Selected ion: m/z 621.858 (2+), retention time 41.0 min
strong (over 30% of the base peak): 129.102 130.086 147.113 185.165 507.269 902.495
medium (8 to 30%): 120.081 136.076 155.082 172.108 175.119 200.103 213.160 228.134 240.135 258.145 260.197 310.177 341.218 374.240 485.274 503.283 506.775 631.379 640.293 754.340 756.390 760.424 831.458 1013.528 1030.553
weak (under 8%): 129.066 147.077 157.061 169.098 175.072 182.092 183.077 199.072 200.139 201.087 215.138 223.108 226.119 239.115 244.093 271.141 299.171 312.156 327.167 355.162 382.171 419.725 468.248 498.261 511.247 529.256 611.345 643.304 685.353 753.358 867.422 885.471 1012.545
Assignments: y1 147.113, y2 260.197, y3 374.240, y4 503.283, y5 631.379, y6 760.424, y7 831.458, y8 902.495, y9 1030.553, b2 213.160, b3 341.218, y1-18 129.102, y1-17 130.086, y4-18 485.274, y8-17 885.471, y9-18 1012.545, y9-17 1013.528, y9-18(2+) 506.775, y9-17(2+) 507.269, a2 185.165, internal QA-28 172.108, internal AE-18 183.077, internal QA 200.103, internal VQ-28 200.139, internal AE 201.087, internal VQ 228.134, internal EK-18 240.135, internal EN 244.093, internal EK 258.145, internal QAA 271.141, internal VQA 299.171
Best candidate: LVQAAEKENIK - 0.99
Mods: none
Share of listed intensity explained: 74%
Species: Treponema denticola
Neutral mass: 1241.701 Da
Specificity: one end was not made by the enzyme

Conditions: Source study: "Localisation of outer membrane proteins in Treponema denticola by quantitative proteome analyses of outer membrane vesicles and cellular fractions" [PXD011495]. Sample source (organism): Treponema denticola ATCC 35405. enzyme=trypsin. The peptide ions were fragmented by HCD; the mass spectrometer was Q Exactive.